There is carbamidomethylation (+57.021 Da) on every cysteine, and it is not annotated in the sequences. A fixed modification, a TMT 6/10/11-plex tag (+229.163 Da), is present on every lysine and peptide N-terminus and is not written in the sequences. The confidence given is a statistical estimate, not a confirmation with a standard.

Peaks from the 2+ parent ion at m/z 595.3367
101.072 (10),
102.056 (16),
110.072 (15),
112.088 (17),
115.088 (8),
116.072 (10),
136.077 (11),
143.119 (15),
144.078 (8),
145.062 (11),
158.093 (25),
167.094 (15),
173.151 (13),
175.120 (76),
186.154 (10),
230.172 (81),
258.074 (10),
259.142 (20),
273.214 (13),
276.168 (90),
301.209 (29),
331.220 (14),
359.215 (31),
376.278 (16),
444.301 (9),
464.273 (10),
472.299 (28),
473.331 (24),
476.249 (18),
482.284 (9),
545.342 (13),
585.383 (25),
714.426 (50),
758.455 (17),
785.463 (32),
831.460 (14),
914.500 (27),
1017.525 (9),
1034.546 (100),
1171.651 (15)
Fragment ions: 175.12: y1+, 276.17: y2+, 476.25: y4+, 831.46: y7+, 359.22: b1+, 472.30: b2+, 585.38: b3+, 714.43: b4+, 785.46: b5+, 914.50: b6+, 158.09: y1-NH3+, 259.14: y2-NH3+, 331.22: a1+, 444.30: a2+, 102.06: imm(E), 112.09: imm(R-NH3), 230.17: intact tag
Proposed sequence: ELLEAETR 99%
Mods: only the fixed ones | Calculated mass: 1188.6553 Da | Precursor mass error: +3.0 ppm | Cleavages seen: 7 of 7 | Source protein: Phosphogluconate dehydratase (edd2, Q0JY25) | Location: 208-215 | Taxon: Cupriavidus necator

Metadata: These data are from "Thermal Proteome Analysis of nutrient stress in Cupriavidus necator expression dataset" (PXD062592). The biological source of the sample is Cupriavidus necator H16. Proteins were digested with trypsin. Acquisition was done on Q Exactive. The peak lists were processed by MaxQuant, which moves fragments of known charge to their 1+ m/z.